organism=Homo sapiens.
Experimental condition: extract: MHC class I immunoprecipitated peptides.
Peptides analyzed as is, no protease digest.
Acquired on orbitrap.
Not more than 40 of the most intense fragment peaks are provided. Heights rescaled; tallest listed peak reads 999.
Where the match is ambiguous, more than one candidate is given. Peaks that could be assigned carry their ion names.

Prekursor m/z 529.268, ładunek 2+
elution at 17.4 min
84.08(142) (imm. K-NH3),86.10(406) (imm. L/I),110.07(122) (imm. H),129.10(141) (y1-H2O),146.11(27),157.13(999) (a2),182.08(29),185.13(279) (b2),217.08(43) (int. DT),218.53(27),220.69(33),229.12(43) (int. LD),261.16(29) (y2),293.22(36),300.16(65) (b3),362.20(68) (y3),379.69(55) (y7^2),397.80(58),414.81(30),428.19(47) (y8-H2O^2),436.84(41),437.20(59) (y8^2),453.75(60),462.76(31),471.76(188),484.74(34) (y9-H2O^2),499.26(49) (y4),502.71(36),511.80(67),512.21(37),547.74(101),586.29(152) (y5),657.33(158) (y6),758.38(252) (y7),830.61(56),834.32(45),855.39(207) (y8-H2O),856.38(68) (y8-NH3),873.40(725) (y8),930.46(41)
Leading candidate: ALDTASHTNK (99%)
Chemical formula: C43H72N14O17
Share of listed intensity explained: 81%
Bond coverage: 7 of 9
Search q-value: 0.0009
Source protein: Sortilin (SORT1, Q99523)
Protein's organism: Homo sapiens
Observed mass: 1056.521 Da
Stretches of unproven order: A1-L2, N9-K10